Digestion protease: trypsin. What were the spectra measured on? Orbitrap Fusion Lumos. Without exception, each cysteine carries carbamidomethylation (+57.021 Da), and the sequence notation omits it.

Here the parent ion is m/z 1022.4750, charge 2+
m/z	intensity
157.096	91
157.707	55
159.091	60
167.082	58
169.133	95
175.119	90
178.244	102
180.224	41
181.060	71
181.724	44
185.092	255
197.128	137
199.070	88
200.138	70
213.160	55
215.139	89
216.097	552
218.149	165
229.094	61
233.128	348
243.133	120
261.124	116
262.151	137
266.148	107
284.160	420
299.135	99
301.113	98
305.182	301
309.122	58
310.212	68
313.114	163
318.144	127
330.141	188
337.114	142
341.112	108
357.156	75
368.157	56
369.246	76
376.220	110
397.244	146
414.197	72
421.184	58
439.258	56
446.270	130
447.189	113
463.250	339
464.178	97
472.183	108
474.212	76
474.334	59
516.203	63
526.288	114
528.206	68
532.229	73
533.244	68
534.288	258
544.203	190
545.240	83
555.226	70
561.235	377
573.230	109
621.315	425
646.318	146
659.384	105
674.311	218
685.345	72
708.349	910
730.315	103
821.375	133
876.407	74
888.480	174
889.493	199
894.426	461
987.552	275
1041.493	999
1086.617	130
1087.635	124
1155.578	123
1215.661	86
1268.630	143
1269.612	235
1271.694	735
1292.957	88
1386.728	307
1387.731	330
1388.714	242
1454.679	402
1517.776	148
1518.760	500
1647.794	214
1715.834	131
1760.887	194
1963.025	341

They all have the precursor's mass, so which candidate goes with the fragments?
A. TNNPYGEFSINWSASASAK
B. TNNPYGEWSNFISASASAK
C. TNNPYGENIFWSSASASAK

The peptide is TNNPYGENIFWSSASASAK (C).

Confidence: 99%
Peak labels:
218.149: y2
305.182: y3
376.220: y4
463.250: y5
534.288: y6
621.315: y7
708.349: y8
894.426: y9
1041.493: y10
1268.630: y12
1454.679: y14
216.097: b2
330.141: b3
200.138: y2-H2O
876.407: y9-H2O
199.070: b2-NH3
313.114: b3-NH3
573.230: b5-NH3
301.113: GEN internal
318.144: PYG internal
414.197: GENI internal
421.184: FWS internal
447.189: PYGE internal
464.178: YGEN internal
674.311: PYGENI internal
159.091: imm W